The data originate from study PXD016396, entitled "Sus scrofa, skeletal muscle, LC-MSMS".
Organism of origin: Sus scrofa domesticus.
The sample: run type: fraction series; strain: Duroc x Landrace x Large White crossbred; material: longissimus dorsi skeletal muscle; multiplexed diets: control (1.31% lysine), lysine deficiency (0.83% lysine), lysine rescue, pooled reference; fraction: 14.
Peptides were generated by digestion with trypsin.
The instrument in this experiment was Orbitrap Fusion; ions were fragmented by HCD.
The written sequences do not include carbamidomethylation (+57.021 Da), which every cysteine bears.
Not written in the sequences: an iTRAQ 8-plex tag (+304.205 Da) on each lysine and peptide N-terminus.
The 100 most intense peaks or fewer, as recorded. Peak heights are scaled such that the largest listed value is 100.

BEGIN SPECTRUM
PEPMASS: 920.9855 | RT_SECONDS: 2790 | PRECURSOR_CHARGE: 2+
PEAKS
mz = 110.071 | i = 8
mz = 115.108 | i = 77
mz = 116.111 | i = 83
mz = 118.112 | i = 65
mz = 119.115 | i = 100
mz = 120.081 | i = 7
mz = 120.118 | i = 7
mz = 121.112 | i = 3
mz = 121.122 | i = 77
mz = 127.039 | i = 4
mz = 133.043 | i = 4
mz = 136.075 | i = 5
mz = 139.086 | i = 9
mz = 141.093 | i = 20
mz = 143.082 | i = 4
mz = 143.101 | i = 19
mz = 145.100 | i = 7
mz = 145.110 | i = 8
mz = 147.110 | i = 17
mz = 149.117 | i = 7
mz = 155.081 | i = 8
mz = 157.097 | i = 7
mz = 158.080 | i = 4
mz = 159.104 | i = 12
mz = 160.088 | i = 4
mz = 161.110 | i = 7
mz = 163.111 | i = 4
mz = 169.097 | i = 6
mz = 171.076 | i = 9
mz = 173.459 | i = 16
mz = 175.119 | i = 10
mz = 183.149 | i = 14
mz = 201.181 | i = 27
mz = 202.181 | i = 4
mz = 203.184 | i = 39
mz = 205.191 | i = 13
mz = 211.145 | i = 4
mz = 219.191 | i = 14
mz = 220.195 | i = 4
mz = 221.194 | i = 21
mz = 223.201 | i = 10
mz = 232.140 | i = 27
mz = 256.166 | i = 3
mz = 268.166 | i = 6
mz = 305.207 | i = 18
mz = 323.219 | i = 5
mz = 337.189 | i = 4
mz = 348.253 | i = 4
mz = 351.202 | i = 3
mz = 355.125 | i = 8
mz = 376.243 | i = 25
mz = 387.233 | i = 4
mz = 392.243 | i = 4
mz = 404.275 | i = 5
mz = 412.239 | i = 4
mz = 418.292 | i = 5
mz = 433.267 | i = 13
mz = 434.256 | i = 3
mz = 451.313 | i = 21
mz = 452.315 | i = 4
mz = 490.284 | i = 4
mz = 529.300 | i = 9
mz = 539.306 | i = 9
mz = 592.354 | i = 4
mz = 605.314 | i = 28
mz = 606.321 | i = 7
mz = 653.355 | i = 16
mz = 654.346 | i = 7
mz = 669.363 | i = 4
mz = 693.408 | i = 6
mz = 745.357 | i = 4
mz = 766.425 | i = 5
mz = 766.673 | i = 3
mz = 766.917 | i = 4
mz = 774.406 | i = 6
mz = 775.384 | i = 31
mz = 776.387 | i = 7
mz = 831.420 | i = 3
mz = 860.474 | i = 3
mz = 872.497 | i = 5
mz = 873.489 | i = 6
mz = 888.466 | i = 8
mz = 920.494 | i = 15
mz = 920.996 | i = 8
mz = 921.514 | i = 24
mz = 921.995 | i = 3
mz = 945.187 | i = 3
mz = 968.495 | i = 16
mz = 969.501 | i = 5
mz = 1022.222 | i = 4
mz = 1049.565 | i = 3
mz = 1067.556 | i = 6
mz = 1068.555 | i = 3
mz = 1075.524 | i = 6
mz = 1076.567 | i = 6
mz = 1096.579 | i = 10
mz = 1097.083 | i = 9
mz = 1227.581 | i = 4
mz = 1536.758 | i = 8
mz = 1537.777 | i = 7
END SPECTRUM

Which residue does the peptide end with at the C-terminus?
That is lysine (K).

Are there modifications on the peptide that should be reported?
Modifications to report: none.

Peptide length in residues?
A total of 10 residues.

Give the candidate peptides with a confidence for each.
AYNISDVCYK
Estimated confidence: near certain
Could also be: none in contention

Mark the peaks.
mz,ion
119.115,tag reporter
116.111,tag reporter
121.122,tag reporter
115.108,tag reporter
118.112,tag reporter
376.243,b(1)
451.313,y(1)
305.207,whole tag
653.355,b(3)
968.495,b(6)
539.306,b(2)
120.118,tag reporter
1075.524,y(6)
774.406,y(3)
1067.556,b(7)
873.489,y(4)
969.501,b(6) isotope
766.425,b(4)
136.075,immonium Y
348.253,a(1)
1227.581,b(8)
452.315,y(1) isotope
133.043,immonium C(cam)
1049.565,b(7)-H2O
121.112,tag reporter
1068.555,b(7) isotope

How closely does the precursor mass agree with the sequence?
With a calculated m/z of 920.9898, the error comes to -4.7 ppm.